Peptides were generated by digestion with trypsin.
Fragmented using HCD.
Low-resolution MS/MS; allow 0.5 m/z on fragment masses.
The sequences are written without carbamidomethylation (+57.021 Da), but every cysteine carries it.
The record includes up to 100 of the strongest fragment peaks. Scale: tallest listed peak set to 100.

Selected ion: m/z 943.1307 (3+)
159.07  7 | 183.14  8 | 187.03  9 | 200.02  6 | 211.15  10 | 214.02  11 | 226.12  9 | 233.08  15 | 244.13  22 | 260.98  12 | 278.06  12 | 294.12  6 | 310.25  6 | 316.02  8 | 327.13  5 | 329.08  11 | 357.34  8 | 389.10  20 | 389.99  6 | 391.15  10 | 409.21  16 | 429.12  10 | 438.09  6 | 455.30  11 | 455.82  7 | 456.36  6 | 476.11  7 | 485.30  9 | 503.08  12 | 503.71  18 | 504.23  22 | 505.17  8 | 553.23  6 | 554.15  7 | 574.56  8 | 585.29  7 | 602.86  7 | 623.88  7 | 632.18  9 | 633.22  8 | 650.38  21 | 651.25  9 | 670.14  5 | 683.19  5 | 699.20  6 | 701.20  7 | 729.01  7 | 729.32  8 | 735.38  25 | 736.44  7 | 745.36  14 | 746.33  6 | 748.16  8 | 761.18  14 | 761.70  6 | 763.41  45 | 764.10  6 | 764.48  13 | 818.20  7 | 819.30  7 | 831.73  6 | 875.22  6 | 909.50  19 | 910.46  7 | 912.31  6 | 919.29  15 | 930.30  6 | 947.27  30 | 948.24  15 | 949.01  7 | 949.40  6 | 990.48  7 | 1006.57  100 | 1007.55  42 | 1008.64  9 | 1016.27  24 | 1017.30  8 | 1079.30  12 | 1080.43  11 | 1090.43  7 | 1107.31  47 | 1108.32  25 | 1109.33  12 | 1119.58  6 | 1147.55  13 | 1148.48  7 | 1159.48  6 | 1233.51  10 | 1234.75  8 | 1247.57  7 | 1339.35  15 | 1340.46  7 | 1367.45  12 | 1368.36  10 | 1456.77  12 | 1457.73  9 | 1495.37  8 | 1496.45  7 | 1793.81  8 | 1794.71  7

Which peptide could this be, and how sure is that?
1) GRCEEEGECPYQVNLPPLTIQLPK - 0.99

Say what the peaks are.
214.02 b2; 226.12 y2-H2O; 244.13 y2; 455.30 y8²⁺; 485.30 y4; 503.08 b4; 504.23 y9²⁺; 554.15 b9²⁺; 602.86 b10²⁺; 632.18 b5; 748.16 b12²⁺; 761.18 b6; 818.20 b7; 909.50 y8; 910.46 y8 13C; 919.29 a8; 930.30 b8-NH3; 947.27 b8; 948.24 b8 13C; 1006.57 y9; 1007.55 y9 13C; 1079.30 a9; 1107.31 b9; 1108.32 b9 13C; 1119.58 y10; 1367.45 b11; 1368.36 b11 13C; 1495.37 b12; 1496.45 b12 13C